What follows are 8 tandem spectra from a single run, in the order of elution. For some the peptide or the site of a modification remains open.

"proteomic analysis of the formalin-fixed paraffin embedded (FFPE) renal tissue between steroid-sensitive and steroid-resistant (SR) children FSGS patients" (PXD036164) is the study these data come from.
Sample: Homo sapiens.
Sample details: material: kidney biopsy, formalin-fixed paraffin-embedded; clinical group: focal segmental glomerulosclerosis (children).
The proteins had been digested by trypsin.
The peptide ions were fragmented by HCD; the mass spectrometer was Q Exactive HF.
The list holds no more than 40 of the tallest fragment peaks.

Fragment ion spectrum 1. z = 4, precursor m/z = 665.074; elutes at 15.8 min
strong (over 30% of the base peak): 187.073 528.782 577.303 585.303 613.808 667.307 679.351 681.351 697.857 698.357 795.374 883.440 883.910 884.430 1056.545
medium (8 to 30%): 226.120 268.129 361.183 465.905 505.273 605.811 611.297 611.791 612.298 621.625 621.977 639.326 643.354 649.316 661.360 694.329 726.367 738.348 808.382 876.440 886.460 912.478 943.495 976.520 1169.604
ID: none found
Precursor neutral mass: 2656.267 Da

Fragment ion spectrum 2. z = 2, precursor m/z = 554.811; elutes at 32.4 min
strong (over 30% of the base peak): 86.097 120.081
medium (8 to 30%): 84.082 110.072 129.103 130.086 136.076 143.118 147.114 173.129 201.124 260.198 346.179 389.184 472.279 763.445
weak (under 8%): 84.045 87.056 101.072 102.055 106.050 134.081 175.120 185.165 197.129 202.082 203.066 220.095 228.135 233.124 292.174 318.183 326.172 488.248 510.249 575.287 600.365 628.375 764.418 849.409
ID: [+27.9949]-GFIYKPDLK
Confidence: 85%
PTMs: formylation on the N-terminus
Chemical formula: C54H81N11O14
Bonds covered: 5 of 8
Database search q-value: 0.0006
Protein match: Fibrillin-1 (FBN1, P35555)
Precursor neutral mass: 1107.607 Da
Peak assignments:
m/z 84.082: Imm-K-17
m/z 86.097: Imm-L/I
m/z 120.081: Imm-F
m/z 129.103: y1-18
m/z 130.086: y1-17
m/z 136.076: Imm-Y
m/z 147.114: y1
m/z 260.198: y2
m/z 292.174: y5-17^2
m/z 318.183: a3
m/z 326.172: int PDL
m/z 346.179: b3
m/z 472.279: y4
m/z 600.365: y5
m/z 763.445: y6
m/z 849.409: b7

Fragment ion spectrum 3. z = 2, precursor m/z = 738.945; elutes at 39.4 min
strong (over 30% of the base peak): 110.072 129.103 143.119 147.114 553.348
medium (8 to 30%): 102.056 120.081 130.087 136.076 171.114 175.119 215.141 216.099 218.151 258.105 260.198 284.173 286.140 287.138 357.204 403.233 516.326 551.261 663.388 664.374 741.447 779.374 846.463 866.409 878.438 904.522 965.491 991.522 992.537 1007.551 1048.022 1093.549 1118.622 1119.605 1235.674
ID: VK[+14.0157]DLATVYVDVLK
Confidence: 85%
PTMs: methylation on K2
Chemical formula: C69H117N15O20
Bonds covered: 6 of 12
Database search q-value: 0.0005
Protein match: Apolipoprotein A-I (APOA1, P02647)
Precursor neutral mass: 1475.875 Da
Peak assignments:
m/z 129.103: y1-18
m/z 130.087: y1-17
m/z 136.076: Imm-Y
m/z 147.114: y1
m/z 260.198: y2
m/z 741.447: b7
m/z 904.522: b8
m/z 1118.622: b10
m/z 1235.674: y11

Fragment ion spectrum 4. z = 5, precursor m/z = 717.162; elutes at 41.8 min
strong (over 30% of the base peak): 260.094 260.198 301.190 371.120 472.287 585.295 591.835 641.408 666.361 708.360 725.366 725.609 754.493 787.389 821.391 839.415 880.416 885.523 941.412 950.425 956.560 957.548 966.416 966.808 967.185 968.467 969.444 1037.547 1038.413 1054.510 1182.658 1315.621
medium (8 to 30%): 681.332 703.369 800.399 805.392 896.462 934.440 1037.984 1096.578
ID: LLQDSGAPDGTLNIIHGQHEAVNFIC[+57.0215]DH[+57.0215]PDIK
Confidence: 40%
Precursor neutral mass: 3580.774 Da
Peak assignments:
m/z 260.198: y2
m/z 472.287: y4
m/z 666.361: y5
m/z 805.392: y20^3
m/z 880.416: b9-17
m/z 941.412: y7
m/z 1054.510: y8
m/z 1315.621: y10

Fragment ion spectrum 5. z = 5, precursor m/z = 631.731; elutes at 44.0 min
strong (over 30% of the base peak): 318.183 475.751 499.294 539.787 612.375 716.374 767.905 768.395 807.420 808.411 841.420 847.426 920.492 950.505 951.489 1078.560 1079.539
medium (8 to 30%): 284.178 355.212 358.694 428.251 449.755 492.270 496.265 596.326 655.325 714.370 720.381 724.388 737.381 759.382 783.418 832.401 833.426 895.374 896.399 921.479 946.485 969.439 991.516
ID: K[+14.0157]VADALTNAVAHVDDM[+15.9949]PNALSALSDLHAHK
Confidence: 60%
Alternative assignments: KVAD[+14.0157]ALTNAVAHVDDM[+15.9949]PNALSALSDLHAHK 15%; K[+14.0157]VADALTNAVAHVDDMP[+15.9949]NALSALSDLHAHK 10%
Protein match: Hemoglobin subunit alpha (HBA1, P69905)
Precursor neutral mass: 3153.619 Da
Peak assignments for the leading candidate:
m/z 355.212: y3
m/z 428.251: b4
m/z 449.755: b9^2
m/z 492.270: y4
m/z 496.265: y9^2
m/z 499.294: b5
m/z 539.787: y10^2
m/z 596.326: y11^2
m/z 612.375: b6
m/z 655.325: b19^3
m/z 720.381: y6
m/z 737.381: y14^2
m/z 759.382: b15-17^2
m/z 767.905: b15^2
m/z 807.420: y7
m/z 832.401: b16-18^2
m/z 841.420: b16^2
m/z 920.492: y8
m/z 991.516: y9
m/z 1078.560: y10
m/z 1079.539: y20^2

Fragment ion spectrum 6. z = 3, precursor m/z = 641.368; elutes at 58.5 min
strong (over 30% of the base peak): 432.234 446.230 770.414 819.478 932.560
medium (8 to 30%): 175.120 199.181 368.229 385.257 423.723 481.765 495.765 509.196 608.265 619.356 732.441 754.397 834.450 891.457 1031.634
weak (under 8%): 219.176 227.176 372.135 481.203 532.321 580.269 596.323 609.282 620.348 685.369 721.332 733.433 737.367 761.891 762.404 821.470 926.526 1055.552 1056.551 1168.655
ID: [+27.9949]-IIKPC[+57.0215]NHVLSLSFPIR
Confidence: 85%
PTMs: formylation on the N-terminus and carbamidomethylation on C5
Chemical formula: C88H144N24O22S
Bonds covered: 11 of 15
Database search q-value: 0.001
Precursor neutral mass: 1921.082 Da
Peak assignments:
m/z 175.120: y1
m/z 227.176: a2
m/z 368.229: y3-17
m/z 372.135: int PC[+57.0215]N
m/z 385.257: y3
m/z 446.230: b7^2
m/z 495.765: b8^2
m/z 509.196: int PC[+57.0215]NH
m/z 532.321: y4
m/z 608.265: int PC[+57.0215]NHV
m/z 619.356: y5
m/z 732.441: y6
m/z 737.367: b6-17
m/z 754.397: b6
m/z 761.891: y13-17^2
m/z 770.414: y13^2
m/z 819.478: y7
m/z 834.450: y14^2
m/z 891.457: b7
m/z 932.560: y8
m/z 1031.634: y9

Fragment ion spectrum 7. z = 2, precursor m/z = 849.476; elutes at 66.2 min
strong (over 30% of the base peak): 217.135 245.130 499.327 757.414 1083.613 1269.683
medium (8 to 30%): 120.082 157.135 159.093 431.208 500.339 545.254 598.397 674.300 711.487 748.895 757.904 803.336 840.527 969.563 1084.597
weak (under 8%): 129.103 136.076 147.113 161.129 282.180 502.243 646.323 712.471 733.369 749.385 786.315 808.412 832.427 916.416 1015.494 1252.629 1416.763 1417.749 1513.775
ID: no confident match
Precursor neutral mass: 1696.937 Da

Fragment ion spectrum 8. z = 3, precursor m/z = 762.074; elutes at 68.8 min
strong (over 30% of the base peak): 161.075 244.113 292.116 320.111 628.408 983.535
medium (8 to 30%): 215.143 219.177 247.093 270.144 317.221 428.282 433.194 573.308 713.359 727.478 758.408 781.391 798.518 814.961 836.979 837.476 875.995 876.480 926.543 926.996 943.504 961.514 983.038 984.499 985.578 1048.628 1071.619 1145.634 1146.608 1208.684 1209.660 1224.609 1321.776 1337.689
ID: [+57.0215]-MMITSQDVLHSWAVPTLGLK
Confidence: 55%
Alternative assignments: MM[+57.0215]ITSQDVLHSWAVPTLGLK 10%; M[+57.0215]MITSQDVLHSWAVPTLGLK 5%
Precursor neutral mass: 2283.200 Da
Peak assignments for the leading candidate:
m/z 161.075: a1
m/z 215.143: int IT
m/z 292.116: a2
m/z 317.221: y3
m/z 320.111: b2
m/z 433.194: b3
m/z 628.408: y6
m/z 727.478: y7
m/z 798.518: y8
m/z 875.995: y16^2
m/z 983.038: y18^2
m/z 983.535: y18^2+i
m/z 984.499: b17^2
m/z 1071.619: y10
m/z 1208.684: y11
m/z 1321.776: y12